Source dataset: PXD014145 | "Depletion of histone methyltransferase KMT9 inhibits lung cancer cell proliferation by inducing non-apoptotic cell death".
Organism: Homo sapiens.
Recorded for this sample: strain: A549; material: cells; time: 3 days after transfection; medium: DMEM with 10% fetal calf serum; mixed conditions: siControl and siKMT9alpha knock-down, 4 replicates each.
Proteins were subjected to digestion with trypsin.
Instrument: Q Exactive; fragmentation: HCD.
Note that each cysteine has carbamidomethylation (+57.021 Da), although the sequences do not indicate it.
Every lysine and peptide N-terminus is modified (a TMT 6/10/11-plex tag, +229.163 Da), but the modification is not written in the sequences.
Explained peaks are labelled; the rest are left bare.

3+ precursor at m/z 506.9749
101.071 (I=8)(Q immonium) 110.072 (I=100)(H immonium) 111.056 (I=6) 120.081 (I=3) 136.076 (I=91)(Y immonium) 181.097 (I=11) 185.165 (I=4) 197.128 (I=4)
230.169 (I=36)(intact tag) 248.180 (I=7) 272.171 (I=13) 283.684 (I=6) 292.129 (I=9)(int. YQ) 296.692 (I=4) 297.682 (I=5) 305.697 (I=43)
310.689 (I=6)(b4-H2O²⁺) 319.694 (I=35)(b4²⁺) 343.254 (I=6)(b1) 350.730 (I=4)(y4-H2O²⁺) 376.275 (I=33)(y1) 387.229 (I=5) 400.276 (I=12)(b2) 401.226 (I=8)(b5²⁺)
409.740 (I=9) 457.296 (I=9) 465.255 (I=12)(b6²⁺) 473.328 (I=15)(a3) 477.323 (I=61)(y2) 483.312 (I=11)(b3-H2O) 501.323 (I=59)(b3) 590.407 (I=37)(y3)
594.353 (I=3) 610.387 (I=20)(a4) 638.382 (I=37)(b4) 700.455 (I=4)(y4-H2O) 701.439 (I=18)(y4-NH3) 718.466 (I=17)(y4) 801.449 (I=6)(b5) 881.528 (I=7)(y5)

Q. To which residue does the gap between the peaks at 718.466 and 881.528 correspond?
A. gap=163.062; residue=tyrosine (Y); residue mass=163.063

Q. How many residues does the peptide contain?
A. Residues: 9.

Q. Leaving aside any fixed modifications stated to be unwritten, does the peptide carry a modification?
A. No, there is none to report.

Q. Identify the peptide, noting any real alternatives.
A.
1) LGTHYQITK	99%

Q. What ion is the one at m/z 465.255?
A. The ion observed at m/z 465.255 is b6²⁺. It represents the first 6 residues (LGTHYQ), charge 2+.

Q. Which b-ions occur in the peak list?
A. b1, b2, b3, b4, b5 and b6.

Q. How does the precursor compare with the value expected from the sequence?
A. m/z calculated: 506.9730. Resulting error: +3.8 ppm.

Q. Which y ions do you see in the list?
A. y1, y2, y3, y4 and y5.